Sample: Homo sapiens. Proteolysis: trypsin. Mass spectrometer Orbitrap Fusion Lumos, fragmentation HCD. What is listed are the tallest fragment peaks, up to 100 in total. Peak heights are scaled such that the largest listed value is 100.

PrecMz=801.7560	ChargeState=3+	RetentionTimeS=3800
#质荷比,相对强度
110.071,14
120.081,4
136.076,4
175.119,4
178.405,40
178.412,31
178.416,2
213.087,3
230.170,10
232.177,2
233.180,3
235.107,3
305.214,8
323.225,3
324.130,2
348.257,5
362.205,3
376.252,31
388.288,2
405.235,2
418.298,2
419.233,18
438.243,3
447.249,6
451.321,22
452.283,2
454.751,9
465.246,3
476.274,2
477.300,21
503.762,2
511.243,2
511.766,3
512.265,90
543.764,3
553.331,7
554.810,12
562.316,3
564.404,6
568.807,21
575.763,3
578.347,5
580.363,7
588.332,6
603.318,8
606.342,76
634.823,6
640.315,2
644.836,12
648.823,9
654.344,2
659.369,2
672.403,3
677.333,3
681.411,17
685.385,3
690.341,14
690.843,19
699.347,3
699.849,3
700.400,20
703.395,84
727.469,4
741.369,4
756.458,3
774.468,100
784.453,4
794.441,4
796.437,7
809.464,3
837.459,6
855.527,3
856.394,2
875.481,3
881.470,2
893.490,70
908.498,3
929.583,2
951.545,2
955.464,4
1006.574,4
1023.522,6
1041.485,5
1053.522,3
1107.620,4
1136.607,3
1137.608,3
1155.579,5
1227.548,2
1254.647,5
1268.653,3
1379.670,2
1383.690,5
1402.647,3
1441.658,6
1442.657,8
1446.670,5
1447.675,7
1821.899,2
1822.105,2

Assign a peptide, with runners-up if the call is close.
(+304.21)-FTFHADIC(+57.02)TLPDTEK(+304.21)
Conf.: very strong, 99%
Other possibilities: -

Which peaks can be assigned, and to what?
b6^2+ (512.265); y5 (893.490); y1 (451.321); b7^2+ (568.807); b3 (700.400); b9-H2O^2+ isotope (690.843); b4^2+ (419.233); y3 (681.411); imm. H (110.071); b9-H2O^2+ (690.341); b5^2+ (454.751); b8^2+ (648.823); tag ion (305.214); y4 (796.437); b2 (553.331); y2 (580.363); y5^2+ (447.249); b4 (837.459); b6 (1023.522); imm. F (120.081); y6 (1006.574); y7 (1107.620); b9^2+ isotope (699.849); y5-H2O (875.481); b7 isotope (1137.608); y5-H2O^2+ (438.243); b5 (908.498); a4 (809.464); b7 (1136.607); b9^2+ (699.347); a3 (672.403); b1 (452.283); int(HAD) (324.130); b9-H2O (1379.670)

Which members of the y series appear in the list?
y1, y2, y3, y4, y5, y6 and y7.

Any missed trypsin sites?
No.

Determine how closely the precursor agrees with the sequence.
The calculated value is m/z 801.7552, and the resulting error is +1.0 ppm.